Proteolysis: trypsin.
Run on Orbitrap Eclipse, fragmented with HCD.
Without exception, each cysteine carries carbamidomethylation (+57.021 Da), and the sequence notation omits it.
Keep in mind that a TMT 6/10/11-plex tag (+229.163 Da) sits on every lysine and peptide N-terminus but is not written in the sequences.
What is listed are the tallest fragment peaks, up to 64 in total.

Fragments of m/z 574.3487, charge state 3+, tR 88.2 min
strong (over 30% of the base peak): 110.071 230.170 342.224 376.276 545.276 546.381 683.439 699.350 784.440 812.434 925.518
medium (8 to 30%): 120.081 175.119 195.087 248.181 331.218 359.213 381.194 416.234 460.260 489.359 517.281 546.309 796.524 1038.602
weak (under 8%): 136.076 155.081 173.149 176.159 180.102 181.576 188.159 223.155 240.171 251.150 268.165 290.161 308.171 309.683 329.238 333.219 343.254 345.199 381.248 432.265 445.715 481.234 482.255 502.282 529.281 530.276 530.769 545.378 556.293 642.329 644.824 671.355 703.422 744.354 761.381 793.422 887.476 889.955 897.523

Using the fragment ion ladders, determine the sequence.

The neutral mass of the precursor (m/z 574.3487, 3+) is 1720.024 Da.

The y series goes from the C-terminus, and its starting value is water plus a proton (19.018):
y1 376.276: +357.258 = K(+229.16)
y2 489.359: +113.083 = L/I
y3 546.381: +57.022 = G
y4 683.439: +137.058 = H
y5 796.524: +113.085 = L/I
Beyond the last y ion, up to the whole peptide (MH+): 924.51 = residues left unassigned

b ladder, starting at 1.007 for a proton, read from the N-terminus:
b1 359.213: +358.206 = E with the terminal +229.16
b2 416.234: +57.021 = G
b3 545.276: +129.042 = E
b4 642.329: +97.053 = P
b5 699.350: +57.021 = G
b6 812.434: +113.084 = L/I
b7 925.518: +113.084 = L/I
b8 1038.602: +113.084 = L/I

The matching peptide is EGEPGILLHGLK; 1720.029 Da is its calculated mass. The ladders do not distinguish L from I.

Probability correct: 99%
Explained peaks: 376.276 = y1 | 489.359 = y2 | 546.381 = y3 | 683.439 = y4 | 342.224 = y4++ | 796.524 = y5 | 359.213 = b1 | 416.234 = b2 | 545.276 = b3 | 642.329 = b4 | 699.350 = b5 | 812.434 = b6 | 925.518 = b7 | 1038.602 = b8 | 331.218 = a1 | 517.281 = a3 | 671.355 = a5 | 784.440 = a6 | 897.523 = a7 | 155.081 = int. PG | 195.087 = int. HG | 223.155 = int. LH-CO | 251.150 = int. LH | 268.165 = int. PGI | 308.171 = int. LHG | 381.248 = int. PGIL | 110.071 = immonium H | 230.170 = intact tag